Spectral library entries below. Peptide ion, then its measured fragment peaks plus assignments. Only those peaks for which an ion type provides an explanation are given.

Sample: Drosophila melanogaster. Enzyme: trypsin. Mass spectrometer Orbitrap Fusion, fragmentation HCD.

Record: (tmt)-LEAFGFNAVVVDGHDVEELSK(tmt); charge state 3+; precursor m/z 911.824
ion at 110.071, 76 = immonium H;
ion at 120.081, 88 = immonium F;
ion at 195.088, 12 = internal GH;
ion at 230.170, 100 = tag ion;
ion at 243.134, 7 = internal EL;
ion at 253.093, 24 = internal HD;
ion at 270.181, 9 = internal AVV;
ion at 285.155, 7 = internal NAV;
ion at 310.114, 21 = internal DGH;
ion at 315.259, 13 = a1;
ion at 343.255, 20 = b1;
ion at 371.193, 7 = internal VVDG;
ion at 376.275, 59 = y1;
ion at 425.141, 16 = internal DGHD;
ion at 444.301, 7 = a2;
ion at 463.308, 40 = y2;
ion at 472.298, 26 = b2;
ion at 515.338, 10 = a3;
ion at 543.334, 34 = b3;
ion at 576.391, 32 = y3;
ion at 662.409, 8 = a4;
ion at 690.404, 40 = b4;
ion at 705.432, 39 = y4;
ion at 747.424, 65 = b5;
ion at 834.478, 42 = y5;
ion at 866.499, 10 = a6;
ion at 894.493, 54 = b6;
ion at 933.545, 31 = y6;
ion at 980.542, 12 = a7;
ion at 1008.535, 43 = b7;
ion at 1048.572, 34 = y7;
ion at 1079.570, 60 = b8;
ion at 1178.642, 44 = b9;
ion at 1185.630, 7 = y8;
ion at 1242.648, 10 = y9;
ion at 1243.652, 11 = y9 isotope;
ion at 1277.711, 17 = b10;
ion at 1357.677, 14 = y10;
ion at 1456.751, 8 = y11;
ion at 1491.805, 8 = b12
Confidence: almost certain, 99%